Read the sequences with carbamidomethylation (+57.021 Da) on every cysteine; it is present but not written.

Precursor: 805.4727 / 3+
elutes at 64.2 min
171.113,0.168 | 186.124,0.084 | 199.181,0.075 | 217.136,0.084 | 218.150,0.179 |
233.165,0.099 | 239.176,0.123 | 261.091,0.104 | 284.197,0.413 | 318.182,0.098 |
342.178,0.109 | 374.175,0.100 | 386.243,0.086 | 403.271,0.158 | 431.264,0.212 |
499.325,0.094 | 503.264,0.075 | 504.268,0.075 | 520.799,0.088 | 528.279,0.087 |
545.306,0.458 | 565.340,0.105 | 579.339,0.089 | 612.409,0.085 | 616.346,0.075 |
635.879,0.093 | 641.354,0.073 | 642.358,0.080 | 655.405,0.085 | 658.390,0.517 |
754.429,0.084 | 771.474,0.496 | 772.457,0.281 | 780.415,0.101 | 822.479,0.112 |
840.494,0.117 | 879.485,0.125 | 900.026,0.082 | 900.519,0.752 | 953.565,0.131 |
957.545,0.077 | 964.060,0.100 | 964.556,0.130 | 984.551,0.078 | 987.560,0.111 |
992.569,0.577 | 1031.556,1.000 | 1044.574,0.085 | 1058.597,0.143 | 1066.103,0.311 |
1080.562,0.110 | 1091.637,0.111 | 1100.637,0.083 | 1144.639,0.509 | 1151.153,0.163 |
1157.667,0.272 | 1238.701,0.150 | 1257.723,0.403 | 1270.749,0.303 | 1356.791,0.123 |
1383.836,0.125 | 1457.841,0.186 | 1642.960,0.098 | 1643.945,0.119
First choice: IGLFGGAGVGKTVLIMELINNVAK (very likely)
PTMs: none
Chemical formula: C110H188N28O30S
Intensity explained: 77%
Cleavages seen: 18 of 23
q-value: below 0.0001
Species: Homo sapiens
Labelled peaks:
171.113,0.168 (b2) | 186.124,0.084 (int(GK)) | 199.181,0.075 (n/a) | 217.136,0.084 (n/a) | 218.150,0.179 (y2) |
233.165,0.099 (n/a) | 239.176,0.123 (n/a) | 261.091,0.104 (int(ME)) | 284.197,0.413 (b3) | 318.182,0.098 (int(GLF)) |
342.178,0.109 (int(INN)) | 374.175,0.100 (int(IME)) | 386.243,0.086 (y7(2+)) | 403.271,0.158 (a4) | 431.264,0.212 (b4) |
499.325,0.094 (n/a) | 503.264,0.075 (n/a) | 504.268,0.075 (n/a) | 520.799,0.088 (b12-H2O(2+)) | 528.279,0.087 (y5-NH3) |
545.306,0.458 (b6) | 565.340,0.105 (n/a) | 579.339,0.089 (b13(2+)) | 612.409,0.085 (n/a) | 616.346,0.075 (b7) |
635.879,0.093 (b14(2+)) | 641.354,0.073 (n/a) | 642.358,0.080 (n/a) | 655.405,0.085 (n/a) | 658.390,0.517 (y6) |
754.429,0.084 (b9-H2O) | 771.474,0.496 (y7) | 772.457,0.281 (n/a) | 780.415,0.101 (n/a) | 822.479,0.112 (n/a) |
840.494,0.117 (n/a) | 879.485,0.125 (n/a) | 900.026,0.082 (y17(2+)) | 900.519,0.752 (y8) | 953.565,0.131 (n/a) |
957.545,0.077 (b11) | 964.060,0.100 (y19(2+)) | 964.556,0.130 (y19(2+)+i) | 984.551,0.078 (n/a) | 987.560,0.111 (n/a) |
992.569,0.577 (b20(2+)) | 1031.556,1.000 (y9) | 1044.574,0.085 (n/a) | 1058.597,0.143 (b12) | 1066.103,0.311 (y21(2+)) |
1080.562,0.110 (n/a) | 1091.637,0.111 (n/a) | 1100.637,0.083 (n/a) | 1144.639,0.509 (y10) | 1151.153,0.163 (y23(2+)) |
1157.667,0.272 (b13) | 1238.701,0.150 (n/a) | 1257.723,0.403 (y11) | 1270.749,0.303 (b14) | 1356.791,0.123 (y12) |
1383.836,0.125 (b15) | 1457.841,0.186 (y13) | 1642.960,0.098 (y15) | 1643.945,0.119 (n/a)

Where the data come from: Derived from Homo sapiens. Sample details: strain: HEK-293T; material: cells; genotype: Flag empty vector; treatment: anti-Flag immunoprecipitation; time: 48 h after transfection; extract: Flag M2-agarose pull-down, SDS-PAGE. Proteolysis was carried out with trypsin. MS2 spectra: HCD, acquired on Orbitrap Fusion Lumos.